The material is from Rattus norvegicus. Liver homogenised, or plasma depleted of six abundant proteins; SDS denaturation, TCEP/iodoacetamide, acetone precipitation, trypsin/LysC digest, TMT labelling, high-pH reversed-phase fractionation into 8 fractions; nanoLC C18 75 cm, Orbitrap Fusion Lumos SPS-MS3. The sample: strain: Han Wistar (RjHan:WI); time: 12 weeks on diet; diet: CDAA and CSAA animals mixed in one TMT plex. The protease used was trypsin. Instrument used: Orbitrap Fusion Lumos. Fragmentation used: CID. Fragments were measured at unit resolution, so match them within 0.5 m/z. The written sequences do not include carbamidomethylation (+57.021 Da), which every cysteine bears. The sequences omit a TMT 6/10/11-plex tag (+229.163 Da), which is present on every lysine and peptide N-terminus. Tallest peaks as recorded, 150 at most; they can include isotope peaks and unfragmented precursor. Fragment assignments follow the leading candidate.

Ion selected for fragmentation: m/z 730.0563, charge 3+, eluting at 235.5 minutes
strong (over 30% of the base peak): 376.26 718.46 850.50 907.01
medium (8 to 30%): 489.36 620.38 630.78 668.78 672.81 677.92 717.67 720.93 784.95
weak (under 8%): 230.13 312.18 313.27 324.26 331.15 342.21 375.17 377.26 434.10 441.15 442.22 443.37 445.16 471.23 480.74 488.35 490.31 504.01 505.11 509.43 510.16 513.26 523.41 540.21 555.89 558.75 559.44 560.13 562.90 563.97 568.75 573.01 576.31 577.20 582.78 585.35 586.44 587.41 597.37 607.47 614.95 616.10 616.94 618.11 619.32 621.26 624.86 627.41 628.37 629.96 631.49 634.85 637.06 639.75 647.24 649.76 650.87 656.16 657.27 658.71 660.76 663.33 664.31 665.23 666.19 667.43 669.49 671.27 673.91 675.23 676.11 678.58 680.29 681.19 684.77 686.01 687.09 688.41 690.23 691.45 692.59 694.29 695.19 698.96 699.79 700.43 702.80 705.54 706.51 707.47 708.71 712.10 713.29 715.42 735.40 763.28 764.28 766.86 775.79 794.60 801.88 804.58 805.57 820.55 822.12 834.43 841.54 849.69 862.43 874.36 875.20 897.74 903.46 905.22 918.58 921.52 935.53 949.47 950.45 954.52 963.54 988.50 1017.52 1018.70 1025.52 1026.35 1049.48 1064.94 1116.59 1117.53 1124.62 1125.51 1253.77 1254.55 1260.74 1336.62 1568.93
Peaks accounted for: 376.26 -> y1 | 489.36 -> y2 | 620.38 -> y3 | 735.40 -> y4 | 664.31 -> y9^2 | 1025.52 -> b6 | 1124.62 -> b7 | 562.90 -> b7^2 | 627.41 -> b8^2 | 677.92 -> b9^2 | 784.95 -> b11^2 | 850.50 -> b12^2 | 907.01 -> b13^2 | 715.42 -> b4-H2O | 668.78 -> b9-H2O^2 | 718.46 -> b10-H2O^2 | 377.26 -> y1 M+1 | 490.31 -> y2 M+1 | 621.26 -> y3 M+1 | 1026.35 -> b6 M+1 | 1125.51 -> b7 M+1
Match: QFIDEYVETVDMLK, probability 99%
Modified residues: only the fixed ones; Chemical formula: C94[13C]8H160N18[15N]2O30S; Theoretical neutral mass: 2187.1539 Da; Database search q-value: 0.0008; Protein match: Phosphoinositide-3-kinase adaptor protein 1 (Pik3ap1, F1M784); Species: Rattus norvegicus; Order taken from the database: Q1-E5